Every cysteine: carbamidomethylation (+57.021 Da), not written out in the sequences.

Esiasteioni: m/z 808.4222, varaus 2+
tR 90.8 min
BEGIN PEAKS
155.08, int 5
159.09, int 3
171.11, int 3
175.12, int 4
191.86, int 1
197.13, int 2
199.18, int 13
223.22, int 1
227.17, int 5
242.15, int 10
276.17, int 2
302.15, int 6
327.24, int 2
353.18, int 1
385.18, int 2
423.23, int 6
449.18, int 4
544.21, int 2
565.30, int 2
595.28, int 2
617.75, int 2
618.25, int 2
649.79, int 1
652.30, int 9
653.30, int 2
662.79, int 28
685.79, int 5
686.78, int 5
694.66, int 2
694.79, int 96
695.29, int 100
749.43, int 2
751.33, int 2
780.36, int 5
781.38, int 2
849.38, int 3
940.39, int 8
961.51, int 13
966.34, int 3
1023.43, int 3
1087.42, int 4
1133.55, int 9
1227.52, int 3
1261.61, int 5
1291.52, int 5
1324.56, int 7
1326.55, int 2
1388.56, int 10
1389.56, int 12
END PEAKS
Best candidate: LGALQGDPDALNLYR
Probability: 0.90
Modified residues: none | Bonds covered: 7 of 14 | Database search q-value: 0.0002 | Source protein: Vacuolar protein sorting-associated protein 18 homolog (Vps18, G3ICK2) | Residues: 503-517 | Protein's organism: Cricetulus griseus | Neutral mass: 1614.830 Da | Residues the ladder does not order: L1-G2, G6-D7, P8-D9, A10-Y14
Assignments: y1+ = 175.12 | y6+ = 749.43 | y8+ = 961.51 | y10+ = 1133.55 | y11+ = 1261.61 | b2+ = 171.11 | b3+ = 242.15
Further peaks fit a co-eluting peptide: IIPGFM[Oxidation]CQGGDFTR, charge 2, m/z 807.87; its peaks: b2+ = 227.17 | y2+ = 276.17 | y3+ = 423.23 | y5+ = 595.28 | y6+ = 652.30 | y7+ = 780.36 | y8+ = 940.39 | y11+ = 1291.52

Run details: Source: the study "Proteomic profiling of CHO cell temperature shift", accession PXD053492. In terms of species, the sample is from Cricetulus griseus. Protease: trypsin. MS/MS on Orbitrap Eclipse, fragmentation by HCD.